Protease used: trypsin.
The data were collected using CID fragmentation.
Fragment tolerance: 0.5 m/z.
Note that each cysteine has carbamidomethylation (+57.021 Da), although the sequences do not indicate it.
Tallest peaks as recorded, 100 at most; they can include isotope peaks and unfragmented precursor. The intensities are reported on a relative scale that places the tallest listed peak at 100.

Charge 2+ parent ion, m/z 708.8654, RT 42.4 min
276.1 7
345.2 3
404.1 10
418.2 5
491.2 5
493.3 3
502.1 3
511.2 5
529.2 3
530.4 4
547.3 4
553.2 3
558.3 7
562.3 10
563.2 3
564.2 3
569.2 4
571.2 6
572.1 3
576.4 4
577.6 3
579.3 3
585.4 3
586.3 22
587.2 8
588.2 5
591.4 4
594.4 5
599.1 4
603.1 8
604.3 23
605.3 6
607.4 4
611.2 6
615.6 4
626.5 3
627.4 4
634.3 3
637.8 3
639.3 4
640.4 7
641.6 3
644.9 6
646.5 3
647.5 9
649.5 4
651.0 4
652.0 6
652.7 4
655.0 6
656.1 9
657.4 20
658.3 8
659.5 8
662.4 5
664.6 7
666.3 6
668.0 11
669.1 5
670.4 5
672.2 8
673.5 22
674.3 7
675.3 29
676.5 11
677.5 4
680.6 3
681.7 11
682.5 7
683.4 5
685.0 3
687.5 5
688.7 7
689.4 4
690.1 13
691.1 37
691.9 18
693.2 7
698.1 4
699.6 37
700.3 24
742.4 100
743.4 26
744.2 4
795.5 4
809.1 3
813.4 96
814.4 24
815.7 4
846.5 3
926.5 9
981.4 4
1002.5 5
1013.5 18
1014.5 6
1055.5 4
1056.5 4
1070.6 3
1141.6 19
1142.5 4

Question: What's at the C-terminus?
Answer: Arginine [R].

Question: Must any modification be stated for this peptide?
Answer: None to report.

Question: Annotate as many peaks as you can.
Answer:
418.2 y4
742.4 y8
813.4 y9
926.5 y10
1013.5 y11
1141.6 y12
276.1 b2
404.1 b3
491.2 b4
604.3 b5
675.3 b6
1070.6 b11
795.5 y9-H2O
562.3 y12-H2O++
586.3 b5-H2O
657.4 b6-H2O
699.6 p-H2O++
605.3 b5 13C
676.5 b6 13C
743.4 y8 13C
814.4 y9 13C
1014.5 y11 13C
1142.5 y12 13C

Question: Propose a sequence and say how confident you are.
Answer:
1. FQQSIAPGGLAGDR [confident]

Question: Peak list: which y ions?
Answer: y4, y8, y9, y10, y11 and y12.

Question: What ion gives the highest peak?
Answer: mz=742.4; ion=y8; description=the last 8 residues (PGGLAGDR), charge 1+

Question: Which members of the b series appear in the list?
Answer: b2, b3, b4, b5, b6 and b11.

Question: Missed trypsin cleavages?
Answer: There are none.